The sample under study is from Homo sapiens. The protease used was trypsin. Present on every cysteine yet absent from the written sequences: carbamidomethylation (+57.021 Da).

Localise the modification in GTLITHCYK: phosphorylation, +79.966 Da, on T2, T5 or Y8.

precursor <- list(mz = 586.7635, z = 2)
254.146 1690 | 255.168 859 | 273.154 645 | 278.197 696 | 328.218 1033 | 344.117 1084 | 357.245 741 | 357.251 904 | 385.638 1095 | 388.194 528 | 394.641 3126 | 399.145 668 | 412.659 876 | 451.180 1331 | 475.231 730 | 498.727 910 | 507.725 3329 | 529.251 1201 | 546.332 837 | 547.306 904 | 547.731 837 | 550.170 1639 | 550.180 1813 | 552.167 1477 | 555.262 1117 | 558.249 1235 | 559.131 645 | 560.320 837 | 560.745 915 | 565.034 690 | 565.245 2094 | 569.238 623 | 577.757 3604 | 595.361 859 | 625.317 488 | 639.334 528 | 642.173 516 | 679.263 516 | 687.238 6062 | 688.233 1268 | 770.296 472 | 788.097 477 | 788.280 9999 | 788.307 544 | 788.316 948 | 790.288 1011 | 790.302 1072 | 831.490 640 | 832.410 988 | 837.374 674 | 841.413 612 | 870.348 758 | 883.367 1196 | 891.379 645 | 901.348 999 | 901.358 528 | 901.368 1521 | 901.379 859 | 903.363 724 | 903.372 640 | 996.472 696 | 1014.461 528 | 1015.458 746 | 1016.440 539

The answer is Y8, corresponding to GTLITHCY[+79.9663]K. Y8 fits y_4^2 at 344.117, y_3 at 550.170 and y_4 at 687.238; the alternative, T5, fails to. Y8 accounts for y_7^2 at 507.725, y_4 at 687.238 and y_5 at 788.280, which T2 cannot do.

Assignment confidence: high, 99%
Fragment assignments:
- b_3-18, 254.146
- y_4^2, 344.117
- y_5-18^2, 385.638
- y_5^2, 394.641
- internal THC, 399.145
- y_6^2, 451.180
- y_7-18^2, 498.727
- y_7^2, 507.725
- y_3, 550.170
- y_8^2, 558.249
- precursor-18^2, 577.757
- internal THCY[+79.9663], 642.173
- y_4, 687.238
- y_5, 788.280
- y_6-18, 883.367
- y_6, 901.368
- y_7, 1014.461